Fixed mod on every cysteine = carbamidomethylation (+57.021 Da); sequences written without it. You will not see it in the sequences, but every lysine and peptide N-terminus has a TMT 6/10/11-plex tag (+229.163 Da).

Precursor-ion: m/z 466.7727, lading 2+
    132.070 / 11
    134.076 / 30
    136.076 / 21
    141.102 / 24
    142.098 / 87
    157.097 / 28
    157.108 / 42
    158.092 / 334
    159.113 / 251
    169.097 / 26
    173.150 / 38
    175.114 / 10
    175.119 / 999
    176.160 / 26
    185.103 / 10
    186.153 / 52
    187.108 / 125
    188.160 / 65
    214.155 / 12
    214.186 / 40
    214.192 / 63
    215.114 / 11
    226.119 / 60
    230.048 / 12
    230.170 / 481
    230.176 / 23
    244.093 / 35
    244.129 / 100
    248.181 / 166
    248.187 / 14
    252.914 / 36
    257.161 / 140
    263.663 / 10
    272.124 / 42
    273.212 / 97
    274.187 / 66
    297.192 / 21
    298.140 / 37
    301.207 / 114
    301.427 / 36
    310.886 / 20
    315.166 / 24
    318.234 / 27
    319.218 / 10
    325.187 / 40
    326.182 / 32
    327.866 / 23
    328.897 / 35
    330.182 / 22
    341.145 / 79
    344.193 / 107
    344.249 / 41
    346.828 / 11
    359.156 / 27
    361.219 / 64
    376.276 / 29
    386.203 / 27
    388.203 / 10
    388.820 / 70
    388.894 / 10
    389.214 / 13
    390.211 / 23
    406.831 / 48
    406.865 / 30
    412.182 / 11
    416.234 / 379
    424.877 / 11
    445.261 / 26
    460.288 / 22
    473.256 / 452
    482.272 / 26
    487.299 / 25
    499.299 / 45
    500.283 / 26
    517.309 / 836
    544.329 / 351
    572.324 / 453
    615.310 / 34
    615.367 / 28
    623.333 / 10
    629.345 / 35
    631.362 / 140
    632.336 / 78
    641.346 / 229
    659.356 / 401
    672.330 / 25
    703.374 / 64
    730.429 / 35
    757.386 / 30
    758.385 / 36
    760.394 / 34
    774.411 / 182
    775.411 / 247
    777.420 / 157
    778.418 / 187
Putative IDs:
1. ADGVSVR | secure, 99%
Molecular formula: C36[13C]4H70N11[15N]O13
Theoretical neutral mass: 931.5290 Da
Mass error: +2.0 ppm
Matched intensity: 71%
Bond coverage: 6 of 6
From protein: Liprin-alpha-3 (Ppfia3, P60469)
Interpreted peaks:
ion	m/z
y1	175.119
y5	517.309
cleaved tag	230.170
b4	572.324
b3	473.256
b5	659.356
b2	416.234
a4	544.329
y1-NH3	158.092
internal VS-CO	159.113
b5-H2O	641.346
a5	631.362
y2-NH3	257.161
internal VS	187.108
b1	301.207
y3-NH3	344.193
internal GVS	244.129
a1	273.212
y6	632.336
y2	274.187
y3	361.219
internal GVS-H2O	226.119
y5-H2O	499.299
y1-H2O	157.108
internal DGV	272.124
y6-NH3	615.310
internal GV	157.097
internal DGVS	359.156
internal VS-H2O	169.097
y5-NH3	500.283
a3	445.261
y4	460.288

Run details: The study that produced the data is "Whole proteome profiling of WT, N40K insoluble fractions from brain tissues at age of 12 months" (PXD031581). Material from Mus musculus was analysed. Experimental condition: run type: fraction series; material: hippocampus; time: 12 months of age; extract: RIPA-insoluble fraction (8 M urea, 2% SDS); tmt mix: wild type and N40K transgenic; fraction: 25. Proteins were proteolysed with trypsin. These are HCD spectra acquired on Q Exactive HF.